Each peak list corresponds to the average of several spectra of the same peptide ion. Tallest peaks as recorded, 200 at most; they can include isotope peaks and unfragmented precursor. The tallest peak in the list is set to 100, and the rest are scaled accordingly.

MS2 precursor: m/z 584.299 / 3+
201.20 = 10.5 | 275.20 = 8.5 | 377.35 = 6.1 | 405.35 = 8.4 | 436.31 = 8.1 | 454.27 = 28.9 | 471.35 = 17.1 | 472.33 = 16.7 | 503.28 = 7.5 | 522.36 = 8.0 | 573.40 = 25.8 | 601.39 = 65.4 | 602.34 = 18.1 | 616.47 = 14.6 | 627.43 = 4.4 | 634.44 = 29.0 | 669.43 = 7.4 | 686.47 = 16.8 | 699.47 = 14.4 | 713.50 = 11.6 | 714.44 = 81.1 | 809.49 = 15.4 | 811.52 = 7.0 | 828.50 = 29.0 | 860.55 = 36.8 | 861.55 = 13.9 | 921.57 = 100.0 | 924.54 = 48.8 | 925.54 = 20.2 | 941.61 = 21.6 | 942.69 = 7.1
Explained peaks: {"714.44": "b6", "601.39": "b5", "924.54": "y7 or b8", "454.27": "b4", "573.40": "a5", "602.34": "b5 13C", "686.47": "a6", "809.49": "y6-H2O or b7-H2O", "275.20": "y2", "436.31": "b4-H2O"}
Suggested sequence: SQTHFILPEYLM[Oxidation]QK
Probability: 0.90
Modifications: oxidation on M12
Calculated mass: 1749.8760 Da
Residues whose order the peaks leave open: S1-H4, L7-M12, Q13-K14

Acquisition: This sample is of Zea mays origin. Frag. method: HCD. The fragment scans are low resolution (about ±0.5 m/z).